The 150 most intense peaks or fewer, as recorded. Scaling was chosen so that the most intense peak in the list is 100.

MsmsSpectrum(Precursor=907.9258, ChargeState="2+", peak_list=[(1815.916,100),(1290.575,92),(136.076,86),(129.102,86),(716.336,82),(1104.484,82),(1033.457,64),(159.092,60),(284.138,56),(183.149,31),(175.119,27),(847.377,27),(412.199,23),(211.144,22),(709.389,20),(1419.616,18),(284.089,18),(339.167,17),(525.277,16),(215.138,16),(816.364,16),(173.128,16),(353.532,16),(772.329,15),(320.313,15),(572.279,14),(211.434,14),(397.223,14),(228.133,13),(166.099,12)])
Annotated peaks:
175.119 y1
716.336 y5
847.377 y6
1033.457 y7
1104.484 y8
1290.575 y9
211.144 b2
397.223 b3
525.277 b4
183.149 a2
284.138 PW internal
412.199 PWQ internal
159.092 W immonium
ID: LPWQWAWMPEEWR (almost certain, 99%)
Modifications: none; Formula: C89H115N21O19S; Precursor mass error: -1.6 ppm; Intensity explained: 55%; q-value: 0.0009; Protein match: Phosphoribosylformylglycinamidine synthase (NEMVEDRAFT_v1g79992, A7RFF5); Residues: 1323-1335; Organism: Nematostella vectensis; Neutral mass: 1813.837 Da; Specificity: one end was not made by the enzyme; Stretches of unproven order: L1-P2, P9-W12

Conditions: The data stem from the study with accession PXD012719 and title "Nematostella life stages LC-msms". The specimen is from Nematostella vectensis. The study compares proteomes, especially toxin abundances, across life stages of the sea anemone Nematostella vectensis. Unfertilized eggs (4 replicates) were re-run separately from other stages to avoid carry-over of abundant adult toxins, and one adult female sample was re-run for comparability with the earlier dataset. Protein cleavage by trypsin. Measurements were performed with Q Exactive as the instrument. The peak lists were processed by MaxQuant, which moves fragments of known charge to their 1+ m/z.